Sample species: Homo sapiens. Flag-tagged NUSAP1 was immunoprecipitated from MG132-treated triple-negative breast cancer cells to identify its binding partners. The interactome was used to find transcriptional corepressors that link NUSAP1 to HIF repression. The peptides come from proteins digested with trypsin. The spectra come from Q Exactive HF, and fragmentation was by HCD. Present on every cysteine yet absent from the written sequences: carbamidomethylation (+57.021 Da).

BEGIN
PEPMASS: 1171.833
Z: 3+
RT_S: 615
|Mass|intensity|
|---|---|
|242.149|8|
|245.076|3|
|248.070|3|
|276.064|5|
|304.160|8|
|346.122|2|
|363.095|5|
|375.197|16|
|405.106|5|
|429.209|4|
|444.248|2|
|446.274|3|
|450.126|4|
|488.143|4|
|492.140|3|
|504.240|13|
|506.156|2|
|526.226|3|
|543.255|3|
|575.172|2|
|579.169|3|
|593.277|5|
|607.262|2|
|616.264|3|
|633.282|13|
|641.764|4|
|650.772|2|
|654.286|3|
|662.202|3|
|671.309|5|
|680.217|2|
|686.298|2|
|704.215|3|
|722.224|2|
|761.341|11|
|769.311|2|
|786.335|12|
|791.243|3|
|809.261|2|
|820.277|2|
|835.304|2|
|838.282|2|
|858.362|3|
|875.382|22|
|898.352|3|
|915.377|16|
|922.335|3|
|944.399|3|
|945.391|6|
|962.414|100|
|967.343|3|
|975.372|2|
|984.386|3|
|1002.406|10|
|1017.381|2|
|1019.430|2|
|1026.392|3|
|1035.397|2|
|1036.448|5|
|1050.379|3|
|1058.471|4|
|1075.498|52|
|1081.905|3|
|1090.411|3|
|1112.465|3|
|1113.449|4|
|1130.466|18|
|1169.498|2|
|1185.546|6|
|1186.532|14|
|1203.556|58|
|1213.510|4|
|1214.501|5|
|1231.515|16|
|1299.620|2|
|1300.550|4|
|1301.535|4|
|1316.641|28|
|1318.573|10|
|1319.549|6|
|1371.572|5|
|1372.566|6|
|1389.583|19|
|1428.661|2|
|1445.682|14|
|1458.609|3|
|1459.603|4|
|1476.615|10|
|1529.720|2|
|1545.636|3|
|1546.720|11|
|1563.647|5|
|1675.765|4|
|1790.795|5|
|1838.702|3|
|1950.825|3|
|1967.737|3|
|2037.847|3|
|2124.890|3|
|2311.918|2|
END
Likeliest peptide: KGNENQDESQTSASSCDETEIQISNQEEAER - 0.99
Mods: only the fixed ones
Elemental formula: C135H217N43O65S
Bond coverage: 25 of 30
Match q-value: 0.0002
From protein: Nucleolar and spindle-associated protein 1 (NUSAP1, Q9BXS6)
Protein's organism: Homo sapiens
Observed mass: 3512.477 Da
Residues the ladder does not order: K1-E4, S12-A13, E30-R31
Annotation: [(962.414, "y8"), (1203.556, "y10"), (1075.498, "y9"), (1316.641, "y11"), (875.382, "y7"), (1389.583, "b13"), (1130.466, "b10"), (915.377, "b8"), (375.197, "y3"), (1231.515, "b11"), (1445.682, "y12"), (1186.532, "y10-17"), (504.240, "y4"), (633.282, "y5"), (786.335, "b7"), (761.341, "y6"), (1546.720, "y13"), (1476.615, "b14"), (1002.406, "b9"), (304.160, "y2"), (242.149, "int. IQ"), (945.391, "y8-17"), (1372.566, "b13-17"), (1185.546, "y10-18"), (671.309, "b6"), (1371.572, "b13-18"), (1790.795, "y15"), (593.277, "y10-18^2"), (276.064, "int. CD"), (363.095, "int. SCD"), (1563.647, "b15"), (405.106, "int. CDE"), (1113.449, "b10-17"), (1213.510, "b11-18"), (1058.471, "y9-17"), (1459.603, "b14-18+i"), (429.209, "b4"), (450.126, "int. SSCD"), (1675.765, "y14"), (245.076, "int. DE"), (858.362, "y7-17"), (654.286, "b6-17"), (1090.411, "b20-18^2"), (1458.609, "b14-18"), (1026.392, "b19-17^2"), (526.226, "b5-17"), (944.399, "y8-18"), (1950.825, "y16"), (1838.702, "b17"), (1545.636, "b15-18"), (616.264, "b11^2"), (543.255, "b5"), (2124.890, "y18"), (898.352, "b8-17"), (248.070, "int. SC"), (492.140, "int. SCDE"), (2037.847, "y17"), (1967.737, "b18"), (1112.465, "b10-18"), (1428.661, "y12-17"), (346.122, "int. DET"), (1299.620, "y11-17"), (607.262, "b11-18^2"), (1019.430, "y17^2"), (506.156, "int. CDET"), (650.772, "b12-18^2"), (975.372, "b18-18^2"), (769.311, "b7-17")]